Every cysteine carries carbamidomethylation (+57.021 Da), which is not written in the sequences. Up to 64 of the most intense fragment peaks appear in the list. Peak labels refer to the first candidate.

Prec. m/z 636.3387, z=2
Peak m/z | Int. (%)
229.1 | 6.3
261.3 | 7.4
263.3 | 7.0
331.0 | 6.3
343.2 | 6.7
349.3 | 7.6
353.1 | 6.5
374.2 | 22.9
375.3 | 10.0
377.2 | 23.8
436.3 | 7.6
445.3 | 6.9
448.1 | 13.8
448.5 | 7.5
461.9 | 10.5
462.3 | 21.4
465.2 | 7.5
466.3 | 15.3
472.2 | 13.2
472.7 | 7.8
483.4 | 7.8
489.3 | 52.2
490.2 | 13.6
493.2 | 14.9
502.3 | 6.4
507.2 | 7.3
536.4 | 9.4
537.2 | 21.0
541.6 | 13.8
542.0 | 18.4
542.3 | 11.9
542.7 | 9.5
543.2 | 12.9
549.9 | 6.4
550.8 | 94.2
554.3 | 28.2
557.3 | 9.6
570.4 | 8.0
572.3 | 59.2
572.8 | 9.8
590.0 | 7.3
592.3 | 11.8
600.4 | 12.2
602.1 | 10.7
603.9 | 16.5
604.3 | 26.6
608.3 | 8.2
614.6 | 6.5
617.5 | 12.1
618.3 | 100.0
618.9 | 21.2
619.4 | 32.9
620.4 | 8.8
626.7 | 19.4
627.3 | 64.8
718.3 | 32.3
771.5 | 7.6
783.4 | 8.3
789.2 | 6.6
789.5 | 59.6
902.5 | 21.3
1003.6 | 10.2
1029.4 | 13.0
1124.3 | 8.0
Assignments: 261.3 y2 | 489.3 y4 | 617.5 y5 | 718.3 y6 | 789.5 y7 | 902.5 y8 | 1003.6 y9 | 502.3 y9^2 | 550.8 y10^2 | 483.4 b5 | 554.3 b6 | 783.4 b8 | 374.2 y3-18 | 472.2 y4-17 | 600.4 y5-17 | 771.5 y7-18 | 542.0 y10-18^2 | 353.1 b4-17 | 465.2 b5-18 | 466.3 b5-17 | 537.2 b6-17 | 627.3 parent-18^2 | 490.2 y4 13C
Call: GNPTLATKPMNK
Certainty: 99%
Other contenders: none
Chemical formula: C54H94N16O17S; Monoisotopic mass: 1270.6704 Da; Precursor error: -5.9 ppm; Share of listed intensity explained: 47%; Backbone bonds with an ion: 8 of 11; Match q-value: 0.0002; From protein: Magnesium transporter (AB1Y20_006718, A0AB34J1L0); Protein positions: 466-477; Precursor neutral mass: 1270.663 Da; Order taken from the database: G1-N2, P9-M10, N11-K12

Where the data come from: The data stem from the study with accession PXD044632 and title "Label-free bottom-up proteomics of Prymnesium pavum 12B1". The sample was sourced from Prymnesium parvum. The sample: strain: 12B1; material: lyophilized cell pellet; extract: tryptic peptides (urea/SDS lysate). enzyme=trypsin. Setup: Orbitrap Fusion, CID. Fragment masses are of low resolution, good to about 0.5 m/z.